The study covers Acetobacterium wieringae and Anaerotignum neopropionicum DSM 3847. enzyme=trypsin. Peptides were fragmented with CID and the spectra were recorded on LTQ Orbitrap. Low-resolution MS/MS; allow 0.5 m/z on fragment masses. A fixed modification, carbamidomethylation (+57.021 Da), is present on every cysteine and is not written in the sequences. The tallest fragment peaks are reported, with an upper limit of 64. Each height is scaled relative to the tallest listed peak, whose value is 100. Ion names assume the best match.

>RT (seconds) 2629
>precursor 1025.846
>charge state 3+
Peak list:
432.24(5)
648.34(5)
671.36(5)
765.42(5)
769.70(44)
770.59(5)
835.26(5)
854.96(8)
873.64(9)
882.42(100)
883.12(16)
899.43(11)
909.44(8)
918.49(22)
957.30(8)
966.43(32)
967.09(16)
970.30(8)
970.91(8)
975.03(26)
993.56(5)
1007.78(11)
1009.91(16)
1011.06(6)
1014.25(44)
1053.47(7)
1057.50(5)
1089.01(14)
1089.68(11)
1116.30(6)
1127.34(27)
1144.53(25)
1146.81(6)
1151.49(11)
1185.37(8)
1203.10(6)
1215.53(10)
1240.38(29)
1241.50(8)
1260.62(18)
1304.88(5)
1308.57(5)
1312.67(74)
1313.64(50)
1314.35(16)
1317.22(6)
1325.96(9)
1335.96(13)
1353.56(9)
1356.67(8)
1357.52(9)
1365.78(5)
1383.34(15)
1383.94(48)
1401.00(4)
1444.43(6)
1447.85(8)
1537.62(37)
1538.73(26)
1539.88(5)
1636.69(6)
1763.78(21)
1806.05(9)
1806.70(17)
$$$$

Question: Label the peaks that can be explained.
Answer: 671.36 y(5) | 899.43 y(7) | 1014.25 y(8) | 1127.34 y(9) | 1240.38 y(10) | 1353.56 y(11) | 1537.62 y(13) | 1763.78 y(15) | 882.42 y(15)(2+) | 966.43 y(17)(2+) | 1009.91 y(18)(2+) | 1053.47 y(19)(2+) | 1151.49 y(21)(2+) | 1215.53 y(22)(2+) | 1357.52 y(25)(2+) | 1401.00 y(26)(2+) | 1444.43 y(27)(2+) | 970.30 b(10) | 1057.50 b(11) | 1144.53 b(12) | 1312.67 b(14) | 769.70 b(16)(2+) | 975.03 b(20)(2+) | 1089.01 b(22)(2+) | 1146.81 b(23)(2+) | 1203.10 b(24)(2+) | 1260.62 b(25)(2+) | 1325.96 b(26)(2+) | 1383.94 b(27)(2+) | 1447.85 b(28)(2+) | 1317.22 b(26)-H2O(2+) | 957.30 y(17)-H2O(2+) or y(27)-H2O(3+)

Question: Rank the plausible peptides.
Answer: {"STSSSPVKPVSSPAPEPSIILDDLDMDKY": "confident, 99%"}

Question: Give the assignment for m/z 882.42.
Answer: mz=882.42; ion=y(15)(2+); description=the last 15 residues (PEPSIILDDLDMDKY), charge 2+

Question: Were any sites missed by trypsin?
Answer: 1, after K28.